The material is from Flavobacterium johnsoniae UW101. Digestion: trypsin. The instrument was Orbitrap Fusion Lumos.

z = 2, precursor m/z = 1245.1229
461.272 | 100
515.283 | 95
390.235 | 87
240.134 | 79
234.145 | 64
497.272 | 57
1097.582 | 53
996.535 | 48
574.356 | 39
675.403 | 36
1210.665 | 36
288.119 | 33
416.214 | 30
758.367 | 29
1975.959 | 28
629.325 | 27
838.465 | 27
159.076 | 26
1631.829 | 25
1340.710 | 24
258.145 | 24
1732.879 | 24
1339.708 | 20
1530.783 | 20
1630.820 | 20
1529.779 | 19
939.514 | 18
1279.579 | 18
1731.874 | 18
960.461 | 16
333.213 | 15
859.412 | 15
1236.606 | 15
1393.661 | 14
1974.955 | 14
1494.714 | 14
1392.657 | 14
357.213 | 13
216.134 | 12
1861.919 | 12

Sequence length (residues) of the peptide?
Peptide length = 23 residues.

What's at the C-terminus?
Lysine (K)

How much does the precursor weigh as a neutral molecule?
The calculation (m/z − 1.00728) × 2 returns 2488.231 Da.

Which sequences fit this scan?
SAEKVNETTW[+3.9949]ELTGTYTIAGVSK
Assignment confidence: 0.90

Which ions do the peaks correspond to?
y2	234.145
y3	333.213
y4	390.235
y5	461.272
y6	574.356
y7	675.403
y8	838.465
y9	939.514
y10	996.535
y11	1097.582
y12	1210.665
y13	1339.708
y14	1529.779
y15	1630.820
y16	1731.874
y18	1974.955
b2	159.076
b3	288.119
b4	416.214
b5	515.283
b6	629.325
b7	758.367
b8	859.412
b9	960.461
b11	1279.579
b12	1392.657
y2-H2O	216.134
b5-H2O	497.272
p-NH3(2+)	1236.606
EK-H2O internal	240.134
EK internal	258.145
EKV internal	357.213
y13 M+1	1340.710
b12 M+1	1393.661
y14 M+1	1530.783
y15 M+1	1631.829
y16 M+1	1732.879
y18 M+1	1975.959

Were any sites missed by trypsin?
1, located after K4.

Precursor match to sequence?
By calculation the m/z is 1245.1239, which means an error of -0.8 ppm.